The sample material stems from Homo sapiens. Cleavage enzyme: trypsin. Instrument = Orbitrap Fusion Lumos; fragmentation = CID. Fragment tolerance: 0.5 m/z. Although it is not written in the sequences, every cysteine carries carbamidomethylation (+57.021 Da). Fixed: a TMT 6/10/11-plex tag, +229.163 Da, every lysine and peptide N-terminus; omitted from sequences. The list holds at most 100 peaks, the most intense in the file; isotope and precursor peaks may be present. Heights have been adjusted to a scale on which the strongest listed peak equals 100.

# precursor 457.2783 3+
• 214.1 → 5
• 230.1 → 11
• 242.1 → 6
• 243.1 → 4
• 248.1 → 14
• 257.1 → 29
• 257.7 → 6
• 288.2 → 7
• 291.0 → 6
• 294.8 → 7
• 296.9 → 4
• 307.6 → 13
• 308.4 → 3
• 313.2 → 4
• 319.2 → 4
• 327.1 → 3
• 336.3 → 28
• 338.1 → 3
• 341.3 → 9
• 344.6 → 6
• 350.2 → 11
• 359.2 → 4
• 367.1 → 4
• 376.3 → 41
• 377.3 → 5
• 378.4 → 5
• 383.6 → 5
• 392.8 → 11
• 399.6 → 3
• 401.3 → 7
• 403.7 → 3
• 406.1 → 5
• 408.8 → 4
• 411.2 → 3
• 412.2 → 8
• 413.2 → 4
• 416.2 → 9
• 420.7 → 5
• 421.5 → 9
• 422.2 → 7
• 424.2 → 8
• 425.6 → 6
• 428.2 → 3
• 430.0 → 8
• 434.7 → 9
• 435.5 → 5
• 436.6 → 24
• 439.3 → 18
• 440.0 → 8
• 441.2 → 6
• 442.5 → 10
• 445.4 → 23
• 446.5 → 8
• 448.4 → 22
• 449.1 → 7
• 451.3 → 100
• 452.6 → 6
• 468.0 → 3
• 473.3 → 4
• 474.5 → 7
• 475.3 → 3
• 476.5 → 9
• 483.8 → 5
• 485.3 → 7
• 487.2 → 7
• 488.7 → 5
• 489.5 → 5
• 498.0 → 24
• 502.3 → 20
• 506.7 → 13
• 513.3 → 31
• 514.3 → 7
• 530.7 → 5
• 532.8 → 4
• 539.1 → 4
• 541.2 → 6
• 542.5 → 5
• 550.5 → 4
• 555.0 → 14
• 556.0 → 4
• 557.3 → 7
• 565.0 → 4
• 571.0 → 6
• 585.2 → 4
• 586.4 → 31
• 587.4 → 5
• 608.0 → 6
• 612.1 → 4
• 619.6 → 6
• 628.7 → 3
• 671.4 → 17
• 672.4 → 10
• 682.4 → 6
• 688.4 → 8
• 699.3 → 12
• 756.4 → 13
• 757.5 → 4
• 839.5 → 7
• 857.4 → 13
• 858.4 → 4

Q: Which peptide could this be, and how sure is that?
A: GEAVLGTHK (99%)

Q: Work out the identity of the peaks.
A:
  257.1 y2²⁺
  336.3 y4²⁺
  341.3 b5-H2O²⁺
  350.2 b5²⁺
  376.3 y1
  377.3 y1 M+1
  392.8 y5²⁺
  416.2 b2
  442.5 y6²⁺
  451.3 p-H2O³⁺
  487.2 b3
  498.0 b8²⁺
  513.3 y2
  514.3 y2 M+1
  586.4 b4
  587.4 b4 M+1
  671.4 y4
  699.3 b5
  756.4 b6
  757.5 b6 M+1
  857.4 b7
  858.4 b7 M+1

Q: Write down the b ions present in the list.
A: b2, b3, b4, b5, b6, b7 and b8.